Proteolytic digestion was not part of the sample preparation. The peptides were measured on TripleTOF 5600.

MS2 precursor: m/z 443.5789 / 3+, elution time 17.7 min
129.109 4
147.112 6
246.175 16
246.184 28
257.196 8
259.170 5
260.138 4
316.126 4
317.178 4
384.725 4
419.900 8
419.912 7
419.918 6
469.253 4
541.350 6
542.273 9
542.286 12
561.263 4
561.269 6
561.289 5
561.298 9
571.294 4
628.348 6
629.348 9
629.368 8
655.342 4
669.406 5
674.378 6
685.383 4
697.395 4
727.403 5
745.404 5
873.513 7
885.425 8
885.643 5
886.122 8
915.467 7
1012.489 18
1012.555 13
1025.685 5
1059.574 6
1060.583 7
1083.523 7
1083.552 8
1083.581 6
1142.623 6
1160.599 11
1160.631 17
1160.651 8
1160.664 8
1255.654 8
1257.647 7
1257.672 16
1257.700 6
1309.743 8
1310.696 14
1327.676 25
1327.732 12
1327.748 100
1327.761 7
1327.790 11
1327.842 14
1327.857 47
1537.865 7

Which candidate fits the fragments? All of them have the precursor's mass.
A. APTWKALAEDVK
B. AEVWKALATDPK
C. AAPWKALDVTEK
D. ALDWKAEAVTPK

A fits best.

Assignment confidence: very strong, 99%
Assignments:
147.112	y1
246.184	y2
561.289	y5
674.378	y6
745.404	y7
873.513	y8
1059.574	y9
1160.631	y10
1257.672	y11
629.348	y11++
419.900	y11+++
384.725	b7++
1083.552	b10
542.273	b10++
727.403	y7-H2O
1142.623	y10-H2O